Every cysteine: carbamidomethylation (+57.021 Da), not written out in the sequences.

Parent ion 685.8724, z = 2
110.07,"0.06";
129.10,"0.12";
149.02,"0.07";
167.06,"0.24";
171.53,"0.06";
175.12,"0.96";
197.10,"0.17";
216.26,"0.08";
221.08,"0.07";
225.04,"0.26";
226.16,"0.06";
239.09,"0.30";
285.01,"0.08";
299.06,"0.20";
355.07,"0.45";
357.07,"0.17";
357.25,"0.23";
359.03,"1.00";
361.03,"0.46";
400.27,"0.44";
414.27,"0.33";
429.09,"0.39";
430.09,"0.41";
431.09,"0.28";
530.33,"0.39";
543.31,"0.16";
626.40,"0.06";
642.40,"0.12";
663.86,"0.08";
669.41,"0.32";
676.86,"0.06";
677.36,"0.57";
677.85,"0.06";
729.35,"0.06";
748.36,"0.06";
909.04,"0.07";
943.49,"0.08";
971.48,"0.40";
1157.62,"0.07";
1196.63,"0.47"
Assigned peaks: y1 175.12, b2-NH3 197.10, y3 400.27, y5 642.40, p-H2O++ 676.86, p-NH3++ 677.36, b7 729.35, a9 943.49, b9 971.48, y10 1157.62, b11 1196.63
Candidate: GRVGTEELEPKR [probable, 90%]
PTMs: none
Elemental formula: C57H99N19O20
Intensity explained: 34%
Backbone bonds with an ion: 4 of 11

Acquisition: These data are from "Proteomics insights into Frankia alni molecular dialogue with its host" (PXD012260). organism=Frankia alni ACN14a. Conditions of this sample: strain: ACN14a. The proteins had been digested by trypsin. The mass spectrometer used for acquisition was Q Exactive.